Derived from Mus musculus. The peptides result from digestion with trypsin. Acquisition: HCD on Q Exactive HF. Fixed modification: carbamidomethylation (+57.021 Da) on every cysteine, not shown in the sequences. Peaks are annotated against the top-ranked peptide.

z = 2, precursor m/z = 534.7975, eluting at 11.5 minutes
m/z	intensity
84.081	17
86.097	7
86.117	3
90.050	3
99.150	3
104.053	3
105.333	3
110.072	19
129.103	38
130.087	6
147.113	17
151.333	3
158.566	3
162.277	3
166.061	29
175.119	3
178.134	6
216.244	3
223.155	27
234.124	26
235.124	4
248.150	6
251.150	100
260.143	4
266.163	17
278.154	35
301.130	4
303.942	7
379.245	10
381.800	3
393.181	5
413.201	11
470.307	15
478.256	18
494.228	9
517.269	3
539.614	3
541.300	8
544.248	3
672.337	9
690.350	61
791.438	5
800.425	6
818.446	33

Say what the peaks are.
y1: 147.11
y2: 278.15
y3: 393.18
y4: 494.23
y6: 690.35
y7: 818.45
y8^2: 478.26
b2: 251.15
b3: 379.25
b7: 791.44
y1-H2O: 129.10
y1-NH3: 130.09
y2-H2O: 260.14
y6-H2O: 672.34
a2: 223.16
internal-HK: 266.16
internal-PVTD: 413.20
internal-PVTDM: 544.25
immonium K-NH3: 84.08
immonium L/I: 86.10
immonium M: 104.05
immonium H: 110.07

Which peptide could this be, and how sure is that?
LHKPVTDMK (firm)

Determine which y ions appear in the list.
y1, y2, y3, y4, y6, y7 and y8.

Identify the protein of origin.
Nebulin (Neb, A0A571BF58), residues 6598 to 6606 (other genes whose proteins hold it: 1).

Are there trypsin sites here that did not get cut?
No missed sites.

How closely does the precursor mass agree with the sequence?
Error +0.7 ppm vs. calculated m/z 534.7972.